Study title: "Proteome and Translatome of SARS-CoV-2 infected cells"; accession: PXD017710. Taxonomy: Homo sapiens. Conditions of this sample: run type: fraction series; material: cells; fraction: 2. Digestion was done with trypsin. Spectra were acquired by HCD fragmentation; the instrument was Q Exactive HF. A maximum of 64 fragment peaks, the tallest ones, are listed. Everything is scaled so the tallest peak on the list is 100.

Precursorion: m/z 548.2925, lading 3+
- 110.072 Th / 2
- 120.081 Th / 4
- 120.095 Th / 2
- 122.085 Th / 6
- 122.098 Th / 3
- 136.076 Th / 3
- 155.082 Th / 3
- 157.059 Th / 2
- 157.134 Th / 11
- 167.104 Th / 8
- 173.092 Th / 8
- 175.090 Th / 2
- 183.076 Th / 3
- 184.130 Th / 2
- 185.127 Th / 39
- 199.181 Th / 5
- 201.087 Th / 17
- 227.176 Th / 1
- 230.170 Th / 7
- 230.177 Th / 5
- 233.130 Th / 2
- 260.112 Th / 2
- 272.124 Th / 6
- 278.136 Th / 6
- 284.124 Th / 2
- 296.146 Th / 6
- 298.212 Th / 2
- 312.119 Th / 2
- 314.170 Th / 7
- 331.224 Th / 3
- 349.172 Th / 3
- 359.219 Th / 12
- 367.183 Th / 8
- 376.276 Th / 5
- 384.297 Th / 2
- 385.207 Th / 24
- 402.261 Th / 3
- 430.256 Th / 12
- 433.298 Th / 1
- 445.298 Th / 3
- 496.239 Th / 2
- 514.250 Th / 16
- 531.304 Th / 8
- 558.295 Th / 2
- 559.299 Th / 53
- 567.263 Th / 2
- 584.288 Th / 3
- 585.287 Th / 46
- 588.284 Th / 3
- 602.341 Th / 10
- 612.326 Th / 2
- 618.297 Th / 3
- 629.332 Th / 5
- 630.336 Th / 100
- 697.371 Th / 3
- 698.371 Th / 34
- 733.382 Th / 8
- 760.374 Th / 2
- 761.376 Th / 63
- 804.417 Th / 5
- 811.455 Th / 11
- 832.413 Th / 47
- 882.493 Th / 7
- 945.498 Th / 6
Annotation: b4 (630.34), b5 (761.38), b3 (559.30), y4++ (385.21), a4 (602.34), a5 (733.38), a3 (531.30), whole tag (230.17), y5 (882.49), y1 (376.28), imm. F (120.08), b4-H2O (612.33)
Candidate sequences: {"[+229.1629]-VDDAMLMFDK[+229.1629]": "70%"}